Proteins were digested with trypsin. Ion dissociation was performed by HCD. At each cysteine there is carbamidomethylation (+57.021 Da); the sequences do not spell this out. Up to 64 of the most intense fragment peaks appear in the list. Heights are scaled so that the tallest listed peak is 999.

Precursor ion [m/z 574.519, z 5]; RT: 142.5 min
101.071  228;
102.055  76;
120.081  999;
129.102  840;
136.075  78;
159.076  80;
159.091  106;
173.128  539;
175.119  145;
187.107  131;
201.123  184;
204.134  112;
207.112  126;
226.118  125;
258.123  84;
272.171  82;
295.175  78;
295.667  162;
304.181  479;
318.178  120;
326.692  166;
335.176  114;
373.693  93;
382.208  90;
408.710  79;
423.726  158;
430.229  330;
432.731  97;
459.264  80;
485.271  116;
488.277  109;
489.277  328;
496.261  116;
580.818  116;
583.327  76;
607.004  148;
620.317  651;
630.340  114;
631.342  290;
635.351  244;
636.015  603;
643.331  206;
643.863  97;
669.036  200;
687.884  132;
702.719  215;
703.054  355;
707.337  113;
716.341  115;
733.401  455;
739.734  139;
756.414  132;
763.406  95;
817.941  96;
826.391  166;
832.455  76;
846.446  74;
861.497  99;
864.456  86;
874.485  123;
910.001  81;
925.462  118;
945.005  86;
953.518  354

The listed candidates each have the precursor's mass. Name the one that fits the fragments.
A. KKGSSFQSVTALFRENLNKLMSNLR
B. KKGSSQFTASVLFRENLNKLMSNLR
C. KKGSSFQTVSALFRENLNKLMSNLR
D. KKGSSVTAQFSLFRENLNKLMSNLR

Choose C, KKGSSFQTVSALFRENLNKLMSNLR. In terms of matched b and y ions, the counts are 17 for A, 16 for B, 22 for C and 10 for D.

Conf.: 0.90
Annotation:
  101.071 Q immonium
  102.055 E immonium
  120.081 F immonium
  129.102 b2++
  159.076 internal SA
  173.128 internal TV-CO
  175.119 y1
  187.107 internal VS
  201.123 internal TV
  318.178 b6++
  373.693 b7-NH3++
  382.208 b7++
  423.726 b8-H2O++
  432.731 b8++
  488.277 b5
  489.277 y4
  583.327 y14+++
  607.004 y15+++
  620.317 y5
  635.351 b6
  636.015 y16+++
  669.036 y17+++
  702.719 y18+++
  703.054 y18+++ 13C
  733.401 y6
  763.406 b7
  817.941 y13++
  846.446 b8-H2O
  861.497 y7
  864.456 b8
  874.485 y14++
  910.001 y15++
  945.005 y16-NH3++
  953.518 y16++